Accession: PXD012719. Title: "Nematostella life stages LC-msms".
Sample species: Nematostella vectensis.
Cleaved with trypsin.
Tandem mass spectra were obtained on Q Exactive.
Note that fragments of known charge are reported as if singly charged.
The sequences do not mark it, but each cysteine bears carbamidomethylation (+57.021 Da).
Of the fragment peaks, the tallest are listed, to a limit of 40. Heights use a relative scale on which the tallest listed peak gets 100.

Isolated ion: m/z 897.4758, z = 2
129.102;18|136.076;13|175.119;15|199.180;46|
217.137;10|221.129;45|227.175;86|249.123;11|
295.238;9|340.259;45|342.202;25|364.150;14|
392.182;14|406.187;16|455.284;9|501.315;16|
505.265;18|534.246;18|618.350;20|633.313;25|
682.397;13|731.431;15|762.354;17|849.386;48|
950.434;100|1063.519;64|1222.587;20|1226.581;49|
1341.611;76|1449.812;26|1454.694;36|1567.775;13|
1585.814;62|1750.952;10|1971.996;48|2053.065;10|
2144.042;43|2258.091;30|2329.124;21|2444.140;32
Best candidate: LLLLDYLTSEVQACR 0.99
Modified residues: only the fixed ones; Explained intensity: 62%; Protein: Protein FAM98A (NEMVEDRAFT_v1g212843, A7SIL8); Position in protein: 101-115; Species: Nematostella vectensis; Precursor neutral mass: 1792.937 Da; Residues whose order the peaks leave open: A13-C14
What each peak is: Y immonium 136.08, y(1)+ 175.12, a(2)+ 199.18, b(2)+ 227.18, b(3)+ 340.26, int. LLD 342.20, int. LDY 392.18, y(3)+ 406.19, int. LLLD 455.28, int. LLDY 505.27, y(4)+ 534.25, y(5)+ 633.31, b(6)+ 731.43, y(6)+ 762.35, y(7)+ 849.39, y(8)+ 950.43, y(9)+ 1063.52, y(10)+ 1226.58, y(11)+ 1341.61, y(12)+ 1454.69, y(13)+ 1567.78